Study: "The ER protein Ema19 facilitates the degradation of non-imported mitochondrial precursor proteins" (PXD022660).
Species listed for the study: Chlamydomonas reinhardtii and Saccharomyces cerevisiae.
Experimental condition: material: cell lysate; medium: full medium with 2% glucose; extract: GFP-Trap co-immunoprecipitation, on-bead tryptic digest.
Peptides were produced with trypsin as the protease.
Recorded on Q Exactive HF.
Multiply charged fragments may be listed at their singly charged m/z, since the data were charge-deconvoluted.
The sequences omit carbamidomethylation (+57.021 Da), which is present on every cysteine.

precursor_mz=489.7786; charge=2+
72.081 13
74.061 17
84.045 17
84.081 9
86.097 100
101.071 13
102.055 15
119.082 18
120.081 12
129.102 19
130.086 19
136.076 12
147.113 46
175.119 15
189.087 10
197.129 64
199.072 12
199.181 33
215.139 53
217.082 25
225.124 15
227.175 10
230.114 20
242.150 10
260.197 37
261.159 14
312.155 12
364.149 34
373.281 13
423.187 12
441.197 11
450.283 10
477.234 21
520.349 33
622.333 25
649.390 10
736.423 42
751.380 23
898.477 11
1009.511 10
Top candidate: ELSEFLIK 0.99
Molecular formula: C46H75N9O14 | Monoisotopic mass: 977.5433 Da | Mass error: -0.7 ppm | Matched intensity: 70% | Bond coverage: 6 of 7 | Protein match: NADPH-dependent 1-acyldihydroxyacetone phosphate reductase (AYR1, P40471) | Residues: 127-134 | Organism: Saccharomyces cerevisiae | Measured neutral mass: 977.543 Da
Peak identities: immonium E-H2O (84.045); immonium K-NH3 (84.081); immonium L/I (86.097); a1 (102.055); immonium F (120.081); y1-H2O (129.102); y1-NH3 (130.086); y1 (147.113); internal SE-CO (189.087); internal SE-H2O (199.072); internal LI-CO (199.181); a2 (215.139); internal SE (217.082); b2-H2O (225.124); internal LI (227.175); y2 (260.197); internal FL (261.159); b3-H2O (312.155); internal SEF (364.149); y3 (373.281); b4-H2O (441.197); internal LSEF (477.234); y4 (520.349); y5 (649.390); y6 (736.423)